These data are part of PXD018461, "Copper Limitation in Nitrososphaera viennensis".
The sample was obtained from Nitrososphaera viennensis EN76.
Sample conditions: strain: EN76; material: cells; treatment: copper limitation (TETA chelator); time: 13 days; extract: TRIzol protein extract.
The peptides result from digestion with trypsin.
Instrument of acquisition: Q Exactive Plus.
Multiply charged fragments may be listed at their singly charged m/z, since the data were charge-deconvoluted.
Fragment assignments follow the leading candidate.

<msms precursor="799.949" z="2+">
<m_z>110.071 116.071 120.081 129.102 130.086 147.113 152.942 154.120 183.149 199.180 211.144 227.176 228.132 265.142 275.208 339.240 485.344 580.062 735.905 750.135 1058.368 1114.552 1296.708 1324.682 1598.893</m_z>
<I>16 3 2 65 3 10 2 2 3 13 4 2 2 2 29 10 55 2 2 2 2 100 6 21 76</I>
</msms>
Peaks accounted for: 129.102 -> y1-H2O, 130.086 -> y1-NH3, 147.113 -> y1, 183.149 -> int(PI-CO), 211.144 -> int(PI), 275.208 -> y2, 339.240 -> int(PIK), 485.344 -> y4, 1114.552 -> b9, 1324.682 -> b11, 1598.893 -> precursor
Rank 1: WLDREVSLDPIKK
Confidence in the match: 90%
Theoretical neutral mass: 1597.8828 Da; Bond coverage: 3 of 12; Source protein: Ketol-acid reductoisomerase (NADP(+)) (ilvC, A0A060HPS6); Residues: 6-18; Species: Nitrososphaera viennensis; Precursor neutral mass: 1597.883 Da; Residues whose order the peaks leave open: W1-D9, P10-I11